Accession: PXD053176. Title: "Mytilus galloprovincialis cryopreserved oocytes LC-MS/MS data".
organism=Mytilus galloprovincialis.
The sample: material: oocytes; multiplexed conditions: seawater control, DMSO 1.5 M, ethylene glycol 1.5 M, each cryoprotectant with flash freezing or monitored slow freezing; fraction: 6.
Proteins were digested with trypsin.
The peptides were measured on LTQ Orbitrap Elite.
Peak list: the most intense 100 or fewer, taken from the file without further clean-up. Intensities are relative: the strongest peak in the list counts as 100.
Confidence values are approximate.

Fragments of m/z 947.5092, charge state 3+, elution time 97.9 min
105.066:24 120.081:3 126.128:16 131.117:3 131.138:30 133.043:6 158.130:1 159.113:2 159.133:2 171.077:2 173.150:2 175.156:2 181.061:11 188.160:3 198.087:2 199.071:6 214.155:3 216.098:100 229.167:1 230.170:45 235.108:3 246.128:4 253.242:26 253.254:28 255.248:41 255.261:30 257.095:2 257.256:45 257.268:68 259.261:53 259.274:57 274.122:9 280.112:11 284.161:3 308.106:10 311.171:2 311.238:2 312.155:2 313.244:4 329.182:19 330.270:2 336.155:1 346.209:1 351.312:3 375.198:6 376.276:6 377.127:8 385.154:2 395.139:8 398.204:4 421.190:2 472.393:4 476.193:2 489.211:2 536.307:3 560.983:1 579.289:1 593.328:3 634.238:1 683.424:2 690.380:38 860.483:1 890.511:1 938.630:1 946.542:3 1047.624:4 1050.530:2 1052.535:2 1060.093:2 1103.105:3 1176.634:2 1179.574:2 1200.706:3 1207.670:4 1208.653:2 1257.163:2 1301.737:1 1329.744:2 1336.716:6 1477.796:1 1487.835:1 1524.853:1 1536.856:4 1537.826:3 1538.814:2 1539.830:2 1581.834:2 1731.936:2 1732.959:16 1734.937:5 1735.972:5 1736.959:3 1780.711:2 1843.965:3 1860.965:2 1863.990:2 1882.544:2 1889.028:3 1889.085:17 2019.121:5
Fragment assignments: b2 (216.098) | cleaved tag (230.170) | y4 (690.380) | reporter (131.138) | b3 (329.182) | reporter (126.128) | int. C[+57.0215]FS-H2O (377.127) | int. C[+57.0215]FS (395.139) | y7 (1336.716) | immonium C(cam) (133.043) | b2-NH3 (199.071) | y1 (376.276) | y11 (2019.121) | y6 (1207.670) | immonium F (120.081) | y2 (536.307) | y3 (593.328) | b4 (489.211) | b2-H2O (198.087) | b3-NH3 (312.155) | int. IC[+57.0215]F (421.190) | b3-H2O (311.171)
Best match: SQIC[+57.0215]FSVEPVK[+229.1629]EC[+57.0215]K[+229.1629]PGC[+57.0215]K[+229.1629] [0.99]
Mods: carbamidomethylation on C4, a TMT 6/10/11-plex tag on K11, carbamidomethylation on C13, a TMT 6/10/11-plex tag on K14, carbamidomethylation on C17 and a TMT 6/10/11-plex tag on K18
Mass error: +1.9 ppm
Intensity explained: 35%
Bond coverage: 10 of 17
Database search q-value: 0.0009
From protein: Vitellogenin (MGAL_10B083961, A0A8B6F3S5)
Residues whose order the peaks leave open: S1-Q2, F5-V7, E8-K11, C13-K14